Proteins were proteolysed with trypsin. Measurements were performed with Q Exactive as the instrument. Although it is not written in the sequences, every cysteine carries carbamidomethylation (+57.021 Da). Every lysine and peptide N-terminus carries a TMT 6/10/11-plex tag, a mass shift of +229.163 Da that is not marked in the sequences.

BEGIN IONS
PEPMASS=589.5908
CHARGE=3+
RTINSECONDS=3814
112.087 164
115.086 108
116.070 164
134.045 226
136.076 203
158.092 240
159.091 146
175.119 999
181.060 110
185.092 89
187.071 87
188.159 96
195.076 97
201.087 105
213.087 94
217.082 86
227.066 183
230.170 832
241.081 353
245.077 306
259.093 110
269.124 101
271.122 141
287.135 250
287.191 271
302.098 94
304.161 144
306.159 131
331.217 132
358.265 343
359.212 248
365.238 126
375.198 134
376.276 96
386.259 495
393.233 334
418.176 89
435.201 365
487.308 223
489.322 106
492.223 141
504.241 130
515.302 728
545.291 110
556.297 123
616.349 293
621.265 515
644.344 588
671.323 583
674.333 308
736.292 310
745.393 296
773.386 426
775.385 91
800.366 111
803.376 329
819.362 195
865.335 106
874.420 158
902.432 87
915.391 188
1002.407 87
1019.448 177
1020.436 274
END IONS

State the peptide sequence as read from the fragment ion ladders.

With a charge of 3+, the precursor at m/z 589.5908 amounts to 1765.751 Da as a neutral molecule.

The y ions, taken from the C-terminus, build up from water plus a proton (19.018):
y2 304.161: +285.143 = a gap that could be E + R, or V + W
y3 435.201: +131.040 = M
y 621.265: +186.064 = a gap that could be W, or A + D, or E + G
y 736.292: +115.027 = D
y 865.335: +129.043 = E
From the final y ion to the whole peptide (MH+): 901.42 = a stretch of undetermined residues

b ladder, read from the N-terminal end, beginning with a proton (1.007):
b1 287.191: +286.184 = G with the terminal +229.16
b2 386.259: +99.068 = V
b3 515.302: +129.043 = E
b4 644.344: +129.042 = E
b5 773.386: +129.042 = E
b6 902.432: +129.046 = E

Reading, N- to C-terminus: GVEEEEED{186.064}M{285.143} (unresolved stretches are given as masses).

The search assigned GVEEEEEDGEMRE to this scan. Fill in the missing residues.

Gap 186.064 -> GE (186.064)
Gap 285.143 -> RE (285.144)
Whole peptide: calculated 1765.752 Da, measured 1765.751.

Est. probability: 99%
Fragment assignments: 304.161 is y2; 435.201 is y3; 621.265 is y5; 736.292 is y6; 865.335 is y7; 287.191 is b1; 386.259 is b2; 515.302 is b3; 644.344 is b4; 773.386 is b5; 902.432 is b6; 287.135 is y2-17; 418.176 is y3-17; 358.265 is a2; 487.308 is a3; 616.349 is a4; 745.393 is a5; 302.098 is int EDG; 112.087 is Imm-R-17; 230.170 is cleaved tag